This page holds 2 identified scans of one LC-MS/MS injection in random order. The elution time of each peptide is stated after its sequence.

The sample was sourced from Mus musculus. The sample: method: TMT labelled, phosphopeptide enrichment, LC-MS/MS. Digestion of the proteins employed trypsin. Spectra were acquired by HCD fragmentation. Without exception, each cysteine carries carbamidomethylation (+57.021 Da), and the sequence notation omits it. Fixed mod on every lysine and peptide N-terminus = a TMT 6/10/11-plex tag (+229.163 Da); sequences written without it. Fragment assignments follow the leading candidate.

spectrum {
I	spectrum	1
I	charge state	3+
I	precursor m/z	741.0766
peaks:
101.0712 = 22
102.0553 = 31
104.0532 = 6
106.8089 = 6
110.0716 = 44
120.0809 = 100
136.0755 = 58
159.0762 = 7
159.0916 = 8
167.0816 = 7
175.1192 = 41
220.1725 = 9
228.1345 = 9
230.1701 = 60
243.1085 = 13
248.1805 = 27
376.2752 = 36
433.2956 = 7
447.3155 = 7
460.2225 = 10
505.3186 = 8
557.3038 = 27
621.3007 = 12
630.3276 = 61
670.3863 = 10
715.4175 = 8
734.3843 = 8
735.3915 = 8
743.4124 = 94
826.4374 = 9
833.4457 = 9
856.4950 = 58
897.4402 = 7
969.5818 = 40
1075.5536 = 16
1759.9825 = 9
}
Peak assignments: 175.1192 -> y1 +R | 621.3007 -> y5 | 734.3843 -> y6 +I | 897.4402 -> y7 +Y | 460.2225 -> b2 +DD | 630.3276 -> b4 +IG | 743.4124 -> b5 +I | 856.4950 -> b6 +I | 969.5818 -> b7 +L | 557.3038 -> y5-CH4SO | 670.3863 -> y6-CH4SO | 833.4457 -> y7-CH4SO | 1075.5536 -> y9-CH4SO | 715.4175 -> a5 | 735.3915 -> precursor-NH3^3+ | 228.1345 -> internal IN | 243.1085 -> internal NQ | 101.0712 -> imm(Q) | 102.0553 -> imm(E) | 104.0532 -> imm(M) | 136.0755 -> imm(Y) | 230.1701 -> intact tag
Best hit: DDIGIILINQYIAEM(ox)VR
Estimated probability: 0.99
Elution time: 228.2 minutes

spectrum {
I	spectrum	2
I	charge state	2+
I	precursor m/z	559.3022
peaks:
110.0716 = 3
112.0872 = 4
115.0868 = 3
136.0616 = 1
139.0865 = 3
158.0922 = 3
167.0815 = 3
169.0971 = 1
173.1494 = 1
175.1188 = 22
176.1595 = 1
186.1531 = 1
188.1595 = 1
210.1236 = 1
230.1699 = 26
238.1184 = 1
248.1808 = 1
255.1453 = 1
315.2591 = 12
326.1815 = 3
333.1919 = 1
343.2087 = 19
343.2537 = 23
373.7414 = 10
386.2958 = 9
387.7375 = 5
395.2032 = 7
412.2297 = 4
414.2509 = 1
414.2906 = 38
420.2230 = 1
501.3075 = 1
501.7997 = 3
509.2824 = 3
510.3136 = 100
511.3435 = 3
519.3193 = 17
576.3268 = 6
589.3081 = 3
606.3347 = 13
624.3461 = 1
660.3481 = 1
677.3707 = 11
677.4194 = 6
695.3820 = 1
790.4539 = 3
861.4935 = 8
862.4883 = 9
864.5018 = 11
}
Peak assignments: 175.1188 -> y1 +R | 343.2087 -> y3 +PA | 343.2537 -> b1 +L | 414.2906 -> b2 +A | 511.3435 -> b3 +P | 158.0922 -> y1-NH3 | 326.1815 -> y3-NH3 | 412.2297 -> y4-H3PO4 | 509.2824 -> y5-H3PO4 | 255.1453 -> y5-H3PO4^2+ | 606.3347 -> y6-H3PO4 | 677.3707 -> y7-H3PO4 | 677.4194 -> b5-H3PO4 | 315.2591 -> a1 | 386.2958 -> a2 | 510.3136 -> precursor-H3PO4^2+ | 169.0971 -> internal AP | 112.0872 -> imm(R-NH3) | 230.1699 -> intact tag
Best hit: LAPPS(ph)PAR
Estimated probability: 0.99
Elution time: 68.2 minutes